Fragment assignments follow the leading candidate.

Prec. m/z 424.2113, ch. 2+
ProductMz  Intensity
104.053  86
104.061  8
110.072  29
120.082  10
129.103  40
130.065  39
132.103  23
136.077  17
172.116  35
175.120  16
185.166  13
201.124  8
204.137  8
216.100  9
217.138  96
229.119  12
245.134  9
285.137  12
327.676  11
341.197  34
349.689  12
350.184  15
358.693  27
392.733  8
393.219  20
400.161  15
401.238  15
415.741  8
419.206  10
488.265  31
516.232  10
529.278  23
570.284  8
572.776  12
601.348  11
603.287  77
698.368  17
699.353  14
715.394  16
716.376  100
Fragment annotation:
y2	204.137
y3	341.197
y4	488.265
y5	603.287
y6	716.376
y6²⁺	358.693
b2	245.134
y1-H2O	129.103
y6-H2O	698.368
y6-NH3	699.353
y6-H2O²⁺	349.689
y6-NH3²⁺	350.184
a2	217.138
internal LD-CO	201.124
internal LD	229.119
internal FH	285.137
immonium M	104.053
immonium H	110.072
immonium F	120.082
Likeliest peptide: MLDFHGK
Probability correct: 99%
Other possibilities: none found
Modified residues: none
Elemental formula: C38H58N10O10S
Intensity explained: 66%
Bonds covered: 5 of 6
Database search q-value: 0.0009
Protein match: Endonuclease III (nth, A0A1M6K7T0)
Residues the ladder does not order: G6-K7

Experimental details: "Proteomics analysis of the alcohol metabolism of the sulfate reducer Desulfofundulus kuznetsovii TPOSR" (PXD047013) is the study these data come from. The sample originates from Desulfofundulus sp. TPOSR. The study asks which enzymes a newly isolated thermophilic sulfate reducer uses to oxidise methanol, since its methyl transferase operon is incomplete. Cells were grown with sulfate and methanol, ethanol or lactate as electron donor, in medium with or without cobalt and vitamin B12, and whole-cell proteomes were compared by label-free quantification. Sample details: strain: TPOSR (DSM 110707); genome: GCF_011393055.1; material: cells; treatment: lactate (20 mM) as electron donor; time: mid-exponential phase. Digestion was done with trypsin. Fragmentation: HCD; instrument: Orbitrap Exploris 480.